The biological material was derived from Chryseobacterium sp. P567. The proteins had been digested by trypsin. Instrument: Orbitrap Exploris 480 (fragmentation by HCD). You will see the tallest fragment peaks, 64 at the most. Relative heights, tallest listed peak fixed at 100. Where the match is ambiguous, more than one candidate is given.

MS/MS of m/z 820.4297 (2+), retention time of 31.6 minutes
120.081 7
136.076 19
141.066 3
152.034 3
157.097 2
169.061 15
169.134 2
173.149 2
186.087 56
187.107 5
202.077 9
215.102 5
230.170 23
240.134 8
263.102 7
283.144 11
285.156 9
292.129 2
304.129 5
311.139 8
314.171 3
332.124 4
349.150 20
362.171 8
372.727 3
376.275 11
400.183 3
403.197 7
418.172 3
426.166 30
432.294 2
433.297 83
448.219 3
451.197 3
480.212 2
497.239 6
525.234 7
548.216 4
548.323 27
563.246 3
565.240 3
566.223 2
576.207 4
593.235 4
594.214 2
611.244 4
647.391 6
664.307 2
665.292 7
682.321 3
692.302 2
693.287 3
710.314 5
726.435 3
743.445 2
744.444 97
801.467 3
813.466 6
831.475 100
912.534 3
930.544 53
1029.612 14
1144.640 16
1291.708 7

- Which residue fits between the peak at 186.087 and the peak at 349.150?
  It works out to 163.063, which fits tyrosine (Y) (residue mass 163.063).

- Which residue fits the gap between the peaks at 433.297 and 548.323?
  A difference of 115.026 is observed; it matches aspartate (D), residue mass 115.027.

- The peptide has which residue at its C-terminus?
  That is lysine (K).

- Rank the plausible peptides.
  {"GQYFDVVSPVDGK[TMT6plex]": 0.99}

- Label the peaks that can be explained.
  831.475 [y6] | 744.444 [y5] | 433.297 [y2] | 186.087 [b2] | 930.544 [y7] | 426.166 [YFD internal] | 548.323 [y3] | 230.170 [whole tag] | 349.150 [b3] | 136.076 [imm Y] | 1144.640 [y9] | 169.061 [b2-NH3] | 1029.612 [y8] | 376.275 [y1] | 283.144 [YF-CO internal] | 311.139 [YF internal] | 362.171 [FDV internal] | 120.081 [imm F] | 1291.708 [y10] | 525.234 [YFDV internal] | 263.102 [FD internal] | 647.391 [y4] | 813.466 [y6-H2O] | 215.102 [DV internal] | 710.314 [b6] | 187.107 [VS internal] | 593.235 [b5-H2O] | 611.244 [b5] | 332.124 [b3-NH3] | 912.534 [y7-H2O] | 314.171 [DVV internal] | 726.435 [y5-H2O] | 682.321 [a6] | 693.287 [b6-NH3] | 692.302 [b6-H2O] | 594.214 [b5-NH3] | 292.129 [QY internal]

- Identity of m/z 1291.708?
  That peak, m/z 1291.708, is y10: the last 10 residues (FDVVSPVDGK), charge 1+.

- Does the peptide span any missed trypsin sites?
  There are none.